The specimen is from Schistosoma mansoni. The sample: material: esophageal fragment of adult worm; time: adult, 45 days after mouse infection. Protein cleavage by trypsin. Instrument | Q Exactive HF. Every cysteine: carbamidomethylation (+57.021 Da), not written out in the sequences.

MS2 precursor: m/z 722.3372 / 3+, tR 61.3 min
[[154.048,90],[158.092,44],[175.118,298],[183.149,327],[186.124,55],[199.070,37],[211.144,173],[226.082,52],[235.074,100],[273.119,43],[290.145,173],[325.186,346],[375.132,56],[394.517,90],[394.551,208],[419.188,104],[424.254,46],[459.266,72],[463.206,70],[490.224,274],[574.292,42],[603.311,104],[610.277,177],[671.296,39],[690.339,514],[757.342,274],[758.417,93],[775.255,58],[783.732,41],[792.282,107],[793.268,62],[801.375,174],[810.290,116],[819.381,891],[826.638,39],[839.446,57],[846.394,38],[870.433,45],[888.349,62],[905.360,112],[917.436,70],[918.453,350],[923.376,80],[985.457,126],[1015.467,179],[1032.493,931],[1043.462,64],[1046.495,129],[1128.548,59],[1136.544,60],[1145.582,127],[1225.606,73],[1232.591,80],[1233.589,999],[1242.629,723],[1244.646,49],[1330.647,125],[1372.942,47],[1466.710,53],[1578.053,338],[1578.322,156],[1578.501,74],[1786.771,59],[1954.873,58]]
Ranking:
1. SM(+15.99)SANSSELPINVESLAEDR, secure, 99%
Elemental formula: C87H145N25O37S | Calculated monoisotopic mass: 2163.9954 Da | Error: -2.6 ppm | Share of listed intensity explained: 57% | Bond coverage: 13 of 19 | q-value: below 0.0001 | Neutral mass: 2163.990 Da | Residues the ladder does not order: S1-M2, S3-E8
Peak assignments: y(9) 1032.493, y(7) 819.381, y(11) 1242.629, y(6) 690.339, y(8) 918.453, int PIN 325.186, y(1) 175.118, y(4) 490.224, y(9)-NH3 1015.467, y(7)-H2O 801.375, y(2) 290.145, y(10) 1145.582, b(8) 810.290, b(9)-H2O 905.360, b(8)-H2O 792.282, y(5) 603.311, y(3) 419.188, b(2) 235.074, b(9) 923.376, y(11)-NH3 1225.606, b(8)-NH3 793.268, y(10)-NH3 1128.548, b(4)-H2O 375.132, int PINV 424.254, y(1)-NH3 158.092, y(2)-NH3 273.119
Another precursor seems to contribute: LPPDFDALDVANR [z=2] - b(2) 211.144, y(4) 459.266, y(5) 574.292, y(7) 758.417, y(11) 1232.591